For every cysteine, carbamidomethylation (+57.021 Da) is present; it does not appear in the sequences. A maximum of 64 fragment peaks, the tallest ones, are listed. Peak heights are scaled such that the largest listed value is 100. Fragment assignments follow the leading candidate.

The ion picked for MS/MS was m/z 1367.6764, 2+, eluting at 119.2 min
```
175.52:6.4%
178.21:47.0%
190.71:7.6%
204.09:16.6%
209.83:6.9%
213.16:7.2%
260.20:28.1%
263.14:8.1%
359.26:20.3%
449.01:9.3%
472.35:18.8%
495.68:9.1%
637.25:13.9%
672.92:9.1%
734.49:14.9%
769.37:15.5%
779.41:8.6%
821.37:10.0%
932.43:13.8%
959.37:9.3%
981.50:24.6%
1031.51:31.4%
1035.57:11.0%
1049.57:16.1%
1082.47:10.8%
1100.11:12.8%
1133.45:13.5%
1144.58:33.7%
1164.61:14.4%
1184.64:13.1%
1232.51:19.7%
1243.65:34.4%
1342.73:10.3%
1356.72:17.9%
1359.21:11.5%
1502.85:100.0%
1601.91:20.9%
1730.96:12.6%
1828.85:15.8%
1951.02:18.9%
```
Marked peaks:
260.20 y2+ +LK
359.26 y3+ +V
472.35 y4+ +L
734.49 y6+ +YV
1035.57 y9+ +EGD
1164.61 y10+ +E
1502.85 y13+ +PIK
1601.91 y14+ +V
1730.96 y15+ +E
1951.02 y17+ +GY
1049.57 y18++ +F
637.25 b5+
1133.45 b9+
1232.51 b10+ +V
1828.85 b15+
1082.47 b18++ +GDY
213.16 internal VL
263.14 internal YV
Assignment: YNEETFGYEVPIKEEGDYVLVLK
Confidence: 0.99
Other contenders: none
Calculated monoisotopic mass: 2733.3425 Da | Error: -1.6 ppm | Bond coverage: 13 of 22 | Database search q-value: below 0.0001 | Protein match: Malectin (MLEC, Q14165)

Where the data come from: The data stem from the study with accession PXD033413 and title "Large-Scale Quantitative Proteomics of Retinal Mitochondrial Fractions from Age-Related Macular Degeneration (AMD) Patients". The material is from Homo sapiens. Experimental condition: material: retinal pigment epithelium, organelle-enriched fraction; clinical group: early AMD (Minnesota Grading System stage 2). Peptides were generated by digestion with trypsin. Instrument of acquisition: Orbitrap Fusion Lumos.